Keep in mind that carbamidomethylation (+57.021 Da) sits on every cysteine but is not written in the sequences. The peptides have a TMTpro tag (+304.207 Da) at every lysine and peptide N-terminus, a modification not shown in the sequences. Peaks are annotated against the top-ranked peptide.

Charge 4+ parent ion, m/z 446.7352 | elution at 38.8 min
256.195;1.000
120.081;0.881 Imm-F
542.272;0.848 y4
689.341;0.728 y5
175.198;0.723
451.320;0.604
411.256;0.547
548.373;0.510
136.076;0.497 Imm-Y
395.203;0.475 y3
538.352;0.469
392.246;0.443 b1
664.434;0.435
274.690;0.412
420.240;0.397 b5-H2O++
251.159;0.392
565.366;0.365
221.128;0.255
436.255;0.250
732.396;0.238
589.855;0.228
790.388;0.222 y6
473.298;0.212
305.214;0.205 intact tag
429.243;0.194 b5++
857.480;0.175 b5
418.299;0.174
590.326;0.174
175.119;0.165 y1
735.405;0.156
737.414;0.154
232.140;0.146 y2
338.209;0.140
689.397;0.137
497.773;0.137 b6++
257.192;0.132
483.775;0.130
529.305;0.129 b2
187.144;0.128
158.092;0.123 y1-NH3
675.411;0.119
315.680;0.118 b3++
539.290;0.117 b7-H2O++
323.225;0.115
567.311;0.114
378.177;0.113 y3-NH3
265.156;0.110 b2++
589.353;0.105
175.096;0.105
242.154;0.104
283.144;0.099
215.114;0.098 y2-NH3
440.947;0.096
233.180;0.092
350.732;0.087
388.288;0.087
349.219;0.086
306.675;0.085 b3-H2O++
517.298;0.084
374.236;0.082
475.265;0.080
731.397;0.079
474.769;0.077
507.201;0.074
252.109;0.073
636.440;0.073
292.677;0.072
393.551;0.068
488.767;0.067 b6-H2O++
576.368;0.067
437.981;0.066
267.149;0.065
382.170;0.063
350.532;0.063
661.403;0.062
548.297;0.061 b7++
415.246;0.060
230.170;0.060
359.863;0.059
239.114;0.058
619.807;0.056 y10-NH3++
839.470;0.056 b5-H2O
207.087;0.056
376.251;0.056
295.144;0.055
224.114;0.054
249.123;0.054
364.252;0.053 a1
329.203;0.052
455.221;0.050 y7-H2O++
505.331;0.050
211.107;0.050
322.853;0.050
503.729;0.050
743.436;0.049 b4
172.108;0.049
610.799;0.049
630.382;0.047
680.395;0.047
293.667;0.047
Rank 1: SHTLNHTFFYGR, probability 99%
Modified residues: only the fixed ones | Elemental formula: C76[13C]7H119N21[15N]2O21 | Monoisotopic mass: 1782.9126 Da | Error: -0.5 ppm | Matched intensity: 38% | Backbone bonds with an ion: 11 of 11 | Precursor neutral mass: 1782.912 Da | Stretches of unproven order: none

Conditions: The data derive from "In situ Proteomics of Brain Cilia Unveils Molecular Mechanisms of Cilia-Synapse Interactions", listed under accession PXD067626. The sample is from Mus musculus. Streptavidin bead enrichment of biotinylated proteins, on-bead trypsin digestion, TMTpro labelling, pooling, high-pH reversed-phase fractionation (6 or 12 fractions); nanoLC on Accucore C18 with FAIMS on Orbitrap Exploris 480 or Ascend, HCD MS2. Experimental condition: extract: streptavidin-enriched biotinylated proteins; fraction: fraction 10. The digesting enzyme was trypsin. These are HCD spectra.